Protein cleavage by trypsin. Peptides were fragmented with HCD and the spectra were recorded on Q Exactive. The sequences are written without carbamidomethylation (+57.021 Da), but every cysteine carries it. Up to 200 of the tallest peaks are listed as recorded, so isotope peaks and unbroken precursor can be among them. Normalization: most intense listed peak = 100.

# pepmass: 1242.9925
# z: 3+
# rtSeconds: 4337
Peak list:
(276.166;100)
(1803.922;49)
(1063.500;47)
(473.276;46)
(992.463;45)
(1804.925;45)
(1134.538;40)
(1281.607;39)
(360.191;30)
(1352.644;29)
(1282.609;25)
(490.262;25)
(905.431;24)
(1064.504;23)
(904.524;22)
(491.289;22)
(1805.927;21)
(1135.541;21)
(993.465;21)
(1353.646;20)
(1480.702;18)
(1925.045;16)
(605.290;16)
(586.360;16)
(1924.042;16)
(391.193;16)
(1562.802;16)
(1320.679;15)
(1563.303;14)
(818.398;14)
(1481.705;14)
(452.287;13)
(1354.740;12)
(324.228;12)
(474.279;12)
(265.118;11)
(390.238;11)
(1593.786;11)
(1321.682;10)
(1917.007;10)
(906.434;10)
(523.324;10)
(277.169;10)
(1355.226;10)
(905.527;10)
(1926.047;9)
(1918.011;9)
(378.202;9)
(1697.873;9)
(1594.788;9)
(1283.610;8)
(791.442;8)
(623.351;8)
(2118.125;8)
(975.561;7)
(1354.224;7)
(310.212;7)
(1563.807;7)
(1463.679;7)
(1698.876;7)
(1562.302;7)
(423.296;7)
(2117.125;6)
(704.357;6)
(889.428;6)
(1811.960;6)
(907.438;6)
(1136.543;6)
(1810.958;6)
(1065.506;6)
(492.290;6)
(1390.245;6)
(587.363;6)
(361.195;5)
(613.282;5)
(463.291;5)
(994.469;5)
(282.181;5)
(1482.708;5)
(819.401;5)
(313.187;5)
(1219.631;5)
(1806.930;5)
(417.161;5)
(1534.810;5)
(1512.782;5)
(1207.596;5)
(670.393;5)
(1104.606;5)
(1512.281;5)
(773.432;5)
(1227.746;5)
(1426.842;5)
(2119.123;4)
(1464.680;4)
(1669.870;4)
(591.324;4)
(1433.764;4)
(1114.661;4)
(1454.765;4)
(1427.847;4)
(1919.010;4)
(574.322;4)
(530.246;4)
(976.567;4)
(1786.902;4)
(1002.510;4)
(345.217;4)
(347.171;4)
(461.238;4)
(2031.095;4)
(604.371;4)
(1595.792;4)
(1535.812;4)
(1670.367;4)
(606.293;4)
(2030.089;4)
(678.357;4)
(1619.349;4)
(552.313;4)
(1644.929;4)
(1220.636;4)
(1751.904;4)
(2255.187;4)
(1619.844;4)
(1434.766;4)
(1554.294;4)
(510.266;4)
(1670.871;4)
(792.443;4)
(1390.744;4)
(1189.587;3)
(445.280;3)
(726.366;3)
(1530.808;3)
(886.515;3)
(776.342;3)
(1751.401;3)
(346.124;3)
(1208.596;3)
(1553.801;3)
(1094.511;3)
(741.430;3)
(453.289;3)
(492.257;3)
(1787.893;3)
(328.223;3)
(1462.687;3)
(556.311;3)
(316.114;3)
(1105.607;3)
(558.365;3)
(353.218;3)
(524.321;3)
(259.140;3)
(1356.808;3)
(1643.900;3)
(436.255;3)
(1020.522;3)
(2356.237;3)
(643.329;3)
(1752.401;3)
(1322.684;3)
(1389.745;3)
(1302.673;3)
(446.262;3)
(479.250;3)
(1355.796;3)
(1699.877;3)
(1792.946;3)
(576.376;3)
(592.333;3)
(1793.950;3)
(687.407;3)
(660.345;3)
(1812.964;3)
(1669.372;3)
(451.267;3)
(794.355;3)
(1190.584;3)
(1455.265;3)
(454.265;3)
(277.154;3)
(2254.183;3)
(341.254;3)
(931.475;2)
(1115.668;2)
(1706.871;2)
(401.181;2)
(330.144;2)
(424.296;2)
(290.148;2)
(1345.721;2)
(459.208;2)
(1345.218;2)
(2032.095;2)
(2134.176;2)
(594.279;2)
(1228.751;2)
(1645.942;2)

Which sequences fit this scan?
IIYTITDEAPALATHSLLPIIQAFAASSNVDVDTR, confident

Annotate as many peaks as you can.
259.14	y2-NH3
265.12	internal YT
276.17	y2
277.15	internal IY
277.17	y2 iso1
282.18	internal PAL
290.15	internal AFA
313.19	internal IQA
316.11	internal DEA
324.23	internal LLP
346.12	internal TDE
347.17	internal QAF
353.22	internal APAL
360.19	internal IYT-H2O
361.20	internal IYT-H2O iso1
378.20	internal IYT
390.24	b3
391.19	y3
417.16	internal TDEA
451.27	internal HSLL
452.29	internal PIIQ
453.29	internal PIIQ iso1
454.27	internal PALAT
459.21	internal ITDE
463.29	a4
473.28	b4-H2O
474.28	b4-H2O iso1
479.25	internal YTIT
490.26	y4
491.29	b4
492.29	b4 iso1
523.32	internal PIIQA
576.38	a5
586.36	b5-H2O
587.36	b5-H2O iso1
591.32	internal PALATH
592.33	internal PALATH iso1
604.37	b5
605.29	y5
606.29	y5 iso1
670.39	internal PIIQAF
687.41	b6-H2O
704.36	y6
818.40	y7
819.40	y7 iso1
905.43	y8
906.43	y8 iso1
907.44	y8 iso2
931.48	b8-H2O
992.46	y9
993.47	y9 iso1
994.47	y9 iso2
1002.51	b9-H2O
1020.52	b9
1063.50	y10
1064.50	y10 iso1
1065.51	y10 iso2
1134.54	y11
1135.54	y11 iso1
1136.54	y11 iso2
1281.61	y12
1282.61	y12 iso1
1283.61	y12 iso2
1345.22	y26-H2O^2+
1345.72	y26-H2O^2+ iso1
1352.64	y13
1353.65	y13 iso1
1354.22	y26^2+
1389.75	y27^2+
1390.25	y27^2+ iso1
1390.74	y27^2+ iso2
1462.69	y14-H2O
1463.68	y14-NH3
1464.68	y14-NH3 iso1
1480.70	y14
1481.71	y14 iso1
1482.71	y14 iso2
1562.30	y30^2+
1562.80	y30^2+ iso1
1563.30	y30^2+ iso2
1563.81	y30^2+ iso3
1593.79	y15
1594.79	y15 iso1
1595.79	y15 iso2
1619.35	b31^2+
1619.84	b31^2+ iso1
1669.37	y32^2+
1669.87	a16
1670.87	a16 iso1
1697.87	b16
1698.88	b16 iso1
1699.88	b16 iso2
1706.87	y16
1786.90	y17-NH3
1787.89	y17-NH3 iso1
1792.95	b17-H2O
1793.95	b17-H2O iso1
1803.92	y17
1804.93	y17 iso1
1805.93	y17 iso2
1806.93	y17 iso3
1810.96	b17
1811.96	b17 iso1
1812.96	b17 iso2
1917.01	y18
1918.01	y18 iso1
1919.01	y18 iso2
1924.04	b18
1925.05	b18 iso1
1926.05	b18 iso2
2030.09	y19
2031.10	y19 iso1
2032.10	y19 iso2
2117.13	y20
2118.13	y20 iso1
2119.12	y20 iso2
2134.18	b20
2254.18	y21
2255.19	y21 iso1

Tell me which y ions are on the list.
y2, y3, y4, y5, y6, y7, y8, y9, y10, y11, y12, y13, y14, y15, y16, y17, y18, y19, y20, y21, y26, y27, y30 and y32.

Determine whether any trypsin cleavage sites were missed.
It has none.